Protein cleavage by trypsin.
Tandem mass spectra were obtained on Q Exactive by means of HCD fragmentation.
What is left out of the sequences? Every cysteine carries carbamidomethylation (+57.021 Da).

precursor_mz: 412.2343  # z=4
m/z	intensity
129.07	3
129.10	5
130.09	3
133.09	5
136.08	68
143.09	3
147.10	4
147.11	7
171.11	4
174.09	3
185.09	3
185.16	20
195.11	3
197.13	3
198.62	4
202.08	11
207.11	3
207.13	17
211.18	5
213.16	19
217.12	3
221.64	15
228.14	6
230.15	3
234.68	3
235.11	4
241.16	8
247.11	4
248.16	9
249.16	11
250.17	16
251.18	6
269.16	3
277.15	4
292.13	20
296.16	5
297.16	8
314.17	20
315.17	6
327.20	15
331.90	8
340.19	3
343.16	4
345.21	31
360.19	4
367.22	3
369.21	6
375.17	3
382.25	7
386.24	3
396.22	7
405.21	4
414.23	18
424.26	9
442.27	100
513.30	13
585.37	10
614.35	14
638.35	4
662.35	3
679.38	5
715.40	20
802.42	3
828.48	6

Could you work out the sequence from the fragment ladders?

With m/z 412.2343 and charge 4+, the precursor has a neutral mass of 1644.908 Da.

y ladder as read from the C-terminus, with water plus a proton (19.018) as the base:
y1 147.11: +128.09 = K
y2 248.16: +101.05 = T
y3 345.21: +97.05 = P
y4 442.27: +97.06 = P
y5 513.30: +71.03 = A
y6 614.35: +101.05 = T
y7 715.40: +101.05 = T
y8 828.48: +113.08 = L/I
The last y ion falls 817.44 short of MH+, which corresponds to an unassigned stretch

Series: b; read from: N-terminus; start: a proton (1.007):
b2 213.16: +212.15 = a gap (could be L/I + V, in either order)
b3 327.20: +114.04 = N
b4 414.23: +87.03 = S

The complement of y 828.48 lies 404.21 from b 414.23: an unassigned stretch

From these steps alone: (212.15 Da)NS(404.21 Da)LTTAPPTK. Read L as L or I.

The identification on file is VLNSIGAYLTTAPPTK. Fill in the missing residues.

VL accounts for the 212.15 gap (calc. 212.152).
IGAY accounts for the 404.21 gap (calc. 404.206).
Whole peptide: calculated 1644.909 Da, measured 1644.908.

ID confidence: confident, 99%
Assigned peaks: 129.07 int(GA); 129.10 y1-H2O; 130.09 y1-NH3; 136.08 imm(Y); 147.11 y1; 171.11 int(IG); 174.09 int(NS-CO); 185.16 a2; 195.11 int(PP); 202.08 int(NS); 207.11 int(AY-CO); 213.16 b2; 221.64 y4²⁺; 228.14 int(LN); 230.15 y2-H2O; 235.11 int(AY); 248.16 y2; 249.16 int(YL-CO); 277.15 int(YL); 292.13 int(GAY); 296.16 int(PPT); 327.20 b3; 345.21 y3; 386.24 a4; 396.22 b4-H2O; 405.21 int(IGAY); 414.23 b4; 424.26 y4-H2O; 442.27 y4; 513.30 y5; 614.35 y6; 638.35 b7-NH3; 715.40 y7; 828.48 y8